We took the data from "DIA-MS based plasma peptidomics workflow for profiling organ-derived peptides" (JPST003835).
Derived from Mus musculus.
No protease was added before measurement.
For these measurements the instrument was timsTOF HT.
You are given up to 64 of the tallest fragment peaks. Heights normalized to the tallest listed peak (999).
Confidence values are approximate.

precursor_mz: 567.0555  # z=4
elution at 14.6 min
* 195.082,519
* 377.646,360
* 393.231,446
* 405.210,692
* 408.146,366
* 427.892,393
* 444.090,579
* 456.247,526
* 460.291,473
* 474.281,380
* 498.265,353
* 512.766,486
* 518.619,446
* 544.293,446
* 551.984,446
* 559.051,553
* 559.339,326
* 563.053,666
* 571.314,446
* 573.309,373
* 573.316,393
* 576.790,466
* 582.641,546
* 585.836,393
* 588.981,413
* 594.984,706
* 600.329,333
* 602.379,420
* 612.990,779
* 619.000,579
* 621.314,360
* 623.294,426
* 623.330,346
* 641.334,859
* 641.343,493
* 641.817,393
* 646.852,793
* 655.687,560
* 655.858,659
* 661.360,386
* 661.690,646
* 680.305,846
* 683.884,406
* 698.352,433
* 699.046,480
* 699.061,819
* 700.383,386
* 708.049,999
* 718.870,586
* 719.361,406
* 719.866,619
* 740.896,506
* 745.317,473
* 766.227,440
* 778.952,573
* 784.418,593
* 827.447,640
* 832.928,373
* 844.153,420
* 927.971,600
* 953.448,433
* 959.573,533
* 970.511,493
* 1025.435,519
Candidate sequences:
1) GLNKAETAAKHGEEQVKIWR, probability 0.90
Elemental formula: C99H161N31O30; Calculated mass: 2264.2026 Da; Matched intensity: 12%; Backbone bonds with an ion: 7 of 19; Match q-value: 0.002; Neutral mass: 2264.193 Da; Stretches of unproven order: G1-L2, N3-A8, A9-K10, H11-G12, Q15-V16, I18-R20
Peak assignments: 427.892 [y10^3] | 474.281 [y3] | 544.293 [y8^2] | 602.379 [y4] | 641.334 [y10^2] | 699.046 [y18^3] | 718.870 [b14^2] | 740.896 [y12^2]